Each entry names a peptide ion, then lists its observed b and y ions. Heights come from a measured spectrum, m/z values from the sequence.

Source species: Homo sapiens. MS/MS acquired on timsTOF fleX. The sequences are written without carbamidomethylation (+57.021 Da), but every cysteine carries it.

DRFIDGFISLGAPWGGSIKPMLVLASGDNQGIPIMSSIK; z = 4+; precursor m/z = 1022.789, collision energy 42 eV
- 347.229 [146] (y3)
- 388.223 [360] (y7++)
- 426.206 [420] (b7++)
- 434.261 [150] (y4)
- 565.301 [185] (y5)
- 611.317 [267] (b11++)
- 647.315 [175] (b5)
- 695.362 [197] (b13++)
- 723.867 [210] (y14++)
- 759.385 [223] (y15++)
- 775.438 [999] (y7)
- 816.912 [156] (b15++)
- 845.423 [274] (b16++)
- 851.405 [191] (b7)
- 888.522 [159] (y8)
- 945.481 [255] (b18++)
- 945.544 [290] (y9)
- 964.489 [258] (b8)
- 1051.521 [200] (b9)
- 1073.602 [235] (y10)
- 1164.605 [80] (b10)
- 1180.117 [223] (b22++)
- 1187.645 [35] (y11)
- 1221.626 [95] (b11)
- 1228.666 [162] (y24++)
- 1229.651 [191] (b23++)
- 1286.193 [223] (b24++)
- 1292.663 [32] (b12)
- 1321.712 [229] (b25++)
- 1393.739 [331] (b27++)
- 1398.743 [156] (y27++)
- 1446.726 [216] (y14)

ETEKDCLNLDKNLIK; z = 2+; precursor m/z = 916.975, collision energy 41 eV
- 603.262 [282] (b5)
- 615.419 [552] (y5)
- 843.530 [129] (y7)
- 957.573 [717] (y8)
- 1070.657 [999] (y9)
- 1345.714 [717] (y11)
- 1346.626 [129] (b11)

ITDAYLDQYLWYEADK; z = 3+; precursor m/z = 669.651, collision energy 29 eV
- 406.185 [870] (y6++)
- 564.266 [379] (b5)
- 625.283 [947] (y5)
- 677.350 [207] (b6)
- 792.377 [568] (b7)
- 803.875 [999] (y12++)
- 811.362 [190] (y6)
- 920.436 [482] (b8)
- 924.446 [749] (y7)
- 1083.499 [95] (b9)
- 1087.510 [310] (y8)

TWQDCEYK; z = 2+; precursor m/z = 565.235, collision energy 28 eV
- 288.134 [51] (b2)
- 310.176 [80] (y2)
- 416.193 [54] (b3)
- 439.219 [25] (y3)
- 531.220 [24] (b4)
- 599.249 [125] (y4)
- 691.250 [32] (b5)
- 714.276 [340] (y5)
- 820.293 [28] (b6)
- 842.335 [999] (y6)
- 983.356 [16] (b7)
- 1028.414 [28] (y7)

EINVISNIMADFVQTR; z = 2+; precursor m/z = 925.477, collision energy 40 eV
- 404.225 [739] (y3)
- 456.245 [999] (b4)
- 503.294 [531] (y4)
- 569.329 [354] (b5)
- 650.362 [697] (y5)
- 656.361 [281] (b6)
- 765.389 [687] (y6)
- 836.426 [448] (y7)
- 883.488 [635] (b8)
- 967.467 [500] (y8)
- 1080.551 [510] (y9)
- 1194.594 [104] (y10)
- 1281.626 [385] (y11)